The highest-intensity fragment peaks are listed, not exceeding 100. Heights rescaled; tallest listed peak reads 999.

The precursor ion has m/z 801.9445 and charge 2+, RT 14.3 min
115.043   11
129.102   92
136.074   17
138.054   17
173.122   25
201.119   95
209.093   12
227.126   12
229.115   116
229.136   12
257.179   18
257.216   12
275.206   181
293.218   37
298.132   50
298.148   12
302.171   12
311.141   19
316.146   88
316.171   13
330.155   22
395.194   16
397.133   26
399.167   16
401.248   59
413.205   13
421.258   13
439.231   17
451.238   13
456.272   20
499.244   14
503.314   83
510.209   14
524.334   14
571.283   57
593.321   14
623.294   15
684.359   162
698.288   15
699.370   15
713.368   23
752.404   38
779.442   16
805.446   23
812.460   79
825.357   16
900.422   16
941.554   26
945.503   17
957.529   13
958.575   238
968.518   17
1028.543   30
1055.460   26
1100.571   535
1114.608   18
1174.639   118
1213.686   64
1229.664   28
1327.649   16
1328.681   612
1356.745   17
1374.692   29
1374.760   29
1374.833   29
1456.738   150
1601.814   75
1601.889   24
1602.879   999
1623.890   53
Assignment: VESITDIRADIDKK
Est. probability: 99%
Precursor error: +7.5 ppm | Bonds covered: 9 of 13 | From protein: Lysosome-associated membrane glycoprotein 1 (LAMP1, P11279) | Protein positions: 139-152 | Taxon: Homo sapiens | Observed mass: 1601.874 Da | Order not shown by the fragments: T5-D6, I7-D10
Labelled peaks: 129.102 (y1-H2O) | 201.119 (a2) | 229.115 (b2) | 275.206 (y2) | 298.132 (b3-H2O) | 302.171 (int. SIT) | 316.146 (b3) | 503.314 (y4) | 752.404 (y13²⁺) | 941.554 (y8-NH3) | 958.575 (y8) | 968.518 (b9-NH3) | 1100.571 (b10) | 1174.639 (y10) | 1213.686 (b11) | 1328.681 (b12) | 1356.745 (y12-H2O) | 1374.760 (y12) | 1456.738 (b13) | 1602.879 (prec)

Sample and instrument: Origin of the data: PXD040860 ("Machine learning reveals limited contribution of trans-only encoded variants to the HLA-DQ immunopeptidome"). The sample was prepared from Homo sapiens. Experimental condition: run type: fraction series; strain: IHW09031; material: HLA-homozygous B lymphoblastoid cells; medium: RPMI with 15% fetal bovine serum and sodium pyruvate; extract: HLA-DQ-bound peptides (SPVL3 antibody affinity eluate); fraction: RP-HPLC fraction 20. Note that the peptides were measured with no protease digestion. Acquisition instrument: TripleTOF 5600.